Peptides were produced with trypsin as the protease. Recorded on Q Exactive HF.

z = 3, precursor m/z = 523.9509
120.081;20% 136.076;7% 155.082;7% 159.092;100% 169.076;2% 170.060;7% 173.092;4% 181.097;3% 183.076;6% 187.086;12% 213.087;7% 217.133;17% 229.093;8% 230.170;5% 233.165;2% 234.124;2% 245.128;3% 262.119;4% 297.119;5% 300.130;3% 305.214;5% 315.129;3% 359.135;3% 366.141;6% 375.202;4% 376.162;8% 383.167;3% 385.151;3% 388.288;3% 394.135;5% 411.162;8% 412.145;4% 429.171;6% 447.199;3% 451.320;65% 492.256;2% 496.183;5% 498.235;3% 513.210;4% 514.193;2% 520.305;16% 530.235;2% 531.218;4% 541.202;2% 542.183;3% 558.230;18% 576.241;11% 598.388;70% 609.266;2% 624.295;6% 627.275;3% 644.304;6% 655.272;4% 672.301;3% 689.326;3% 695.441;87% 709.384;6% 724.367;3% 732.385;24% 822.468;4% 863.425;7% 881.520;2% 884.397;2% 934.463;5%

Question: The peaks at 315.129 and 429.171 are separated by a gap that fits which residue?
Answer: The residue matching the gap of 114.042 is asparagine (N), residue mass 114.043.

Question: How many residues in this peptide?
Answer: The peptide has 10 residues.

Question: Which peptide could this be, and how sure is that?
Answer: EANNFLWPFK[+304.2071]
Est. probability: 99%
Could also be: none

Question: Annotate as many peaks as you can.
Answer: [(120.081, "immonium F"), (159.092, "immonium W"), (173.092, "a2"), (183.076, "b2-H2O"), (217.133, "internal PF-CO"), (229.093, "internal NN"), (234.124, "internal NF-CO"), (245.128, "internal PF"), (262.119, "internal NF"), (297.119, "b3-H2O"), (300.130, "internal ANN"), (305.214, "tag ion"), (315.129, "b3"), (375.202, "internal NFL"), (376.162, "internal NNF"), (411.162, "b4-H2O"), (412.145, "b4-NH3"), (429.171, "b4"), (447.199, "internal ANNF"), (451.320, "y1"), (558.230, "b5-H2O"), (576.241, "b5"), (598.388, "y2"), (672.301, "b6-NH3"), (689.326, "b6"), (695.441, "y3"), (881.520, "y4")]

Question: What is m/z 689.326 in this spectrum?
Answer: The peak at m/z 689.326 comes from b6, that is, the first 6 residues (EANNFL), charge 1+.

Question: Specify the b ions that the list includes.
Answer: b3, b4, b5 and b6.